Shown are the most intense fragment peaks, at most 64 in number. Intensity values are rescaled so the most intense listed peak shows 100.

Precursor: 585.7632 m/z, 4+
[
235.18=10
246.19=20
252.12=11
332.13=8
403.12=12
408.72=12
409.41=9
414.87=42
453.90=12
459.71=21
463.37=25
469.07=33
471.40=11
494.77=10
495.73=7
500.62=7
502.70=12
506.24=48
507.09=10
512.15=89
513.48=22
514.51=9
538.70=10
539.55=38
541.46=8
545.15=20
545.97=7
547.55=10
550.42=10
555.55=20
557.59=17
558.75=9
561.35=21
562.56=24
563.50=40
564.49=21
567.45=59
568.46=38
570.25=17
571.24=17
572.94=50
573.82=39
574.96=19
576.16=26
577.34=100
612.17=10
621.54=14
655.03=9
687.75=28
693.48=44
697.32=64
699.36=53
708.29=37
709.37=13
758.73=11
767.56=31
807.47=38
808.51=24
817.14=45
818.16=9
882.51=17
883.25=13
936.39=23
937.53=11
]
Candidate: NHGSSPHSSVHNYEVMSEDVK
Chance of being right: 99%
Runners-up: none
PTMs: none
Elemental formula: C97H146N30O36S
Precursor error: +0.0 ppm
Intensity explained: 44%
Backbone bonds with an ion: 7 of 20
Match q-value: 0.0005
Precursor neutral mass: 2339.024 Da
What each peak is: 246.19 is y2; 577.34 is y5; 708.29 is y6; 807.47 is y7; 936.39 is y8; 550.42 is y9++; 697.32 is y19+++; 252.12 is b2; 621.54 is b12++; 414.87 is b12+++; 767.56 is b14++; 512.15 is b14+++; 817.14 is b15++; 882.51 is b16++; 235.18 is b2-NH3; 469.07 is b13+++ or y8++; 699.36 is b19+++ or b7-H2O; 709.37 is y6 isotope; 808.51 is y7 isotope; 937.53 is y8 isotope

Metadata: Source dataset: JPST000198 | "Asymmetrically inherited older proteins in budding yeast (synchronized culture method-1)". Species: Saccharomyces cerevisiae. Conditions of this sample: material: mother cells; treatment: alpha-factor synchronization; time: one cell cycle after G1 release; fraction: fraction 11. Digestion of the proteins employed trypsin. Acquisition instrument: LTQ Orbitrap. Fragment masses are of low resolution, good to about 0.5 m/z.